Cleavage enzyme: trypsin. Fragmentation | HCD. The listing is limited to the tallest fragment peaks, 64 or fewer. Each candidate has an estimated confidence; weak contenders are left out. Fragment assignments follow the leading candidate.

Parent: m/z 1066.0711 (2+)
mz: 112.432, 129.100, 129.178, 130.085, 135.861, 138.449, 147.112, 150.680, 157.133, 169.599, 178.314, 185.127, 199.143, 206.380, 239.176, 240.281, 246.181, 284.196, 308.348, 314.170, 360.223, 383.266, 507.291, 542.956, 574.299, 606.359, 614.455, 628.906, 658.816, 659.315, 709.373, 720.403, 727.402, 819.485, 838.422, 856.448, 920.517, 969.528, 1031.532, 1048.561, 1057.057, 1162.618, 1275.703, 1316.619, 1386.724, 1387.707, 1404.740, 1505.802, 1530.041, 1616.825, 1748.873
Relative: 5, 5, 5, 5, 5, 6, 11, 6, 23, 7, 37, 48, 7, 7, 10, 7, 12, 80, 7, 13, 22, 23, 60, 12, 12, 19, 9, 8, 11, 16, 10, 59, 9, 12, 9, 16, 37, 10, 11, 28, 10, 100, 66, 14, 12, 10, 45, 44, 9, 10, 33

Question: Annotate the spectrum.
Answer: 147.112 y1+ +K, 246.181 y2+ +V, 360.223 y3+ +N, 507.291 y4+ +F, 606.359 y5+ +V, 720.403 y6+ +N, 920.517 y8+ +TV, 1048.561 y9+ +Q, 1162.618 y10+ +N, 1275.703 y11+ +I, 1404.740 y12+ +E, 1505.802 y13+ +T, 1748.873 y15+ +DQ, 185.127 b2+ +AI, 284.196 b3+ +V, 383.266 b4+ +V, 727.402 b7+ +DQT, 856.448 b8+ +E, 969.528 b9+ +I, 129.100 y1-H2O+, 130.085 y1-NH3+, 1386.724 y12-H2O+, 1387.707 y12-NH3+, 1616.825 y14-NH3+, 838.422 b8-H2O+, 157.133 a2+, 1057.057 precursor-H2O++, 199.143 VV internal, 314.170 VVD internal

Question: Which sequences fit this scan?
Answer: {"AIVVDQTEINQTVNVFNVK": "confident"}

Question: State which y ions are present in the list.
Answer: y1, y2, y3, y4, y5, y6, y8, y9, y10, y11, y12, y13 and y15.

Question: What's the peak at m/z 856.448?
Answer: That peak, m/z 856.448, is b8+: the first 8 residues (AIVVDQTE), charge 1+.

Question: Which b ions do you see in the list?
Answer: b2, b3, b4, b7, b8 and b9.

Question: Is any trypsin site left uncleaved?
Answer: Missed cleavages: none.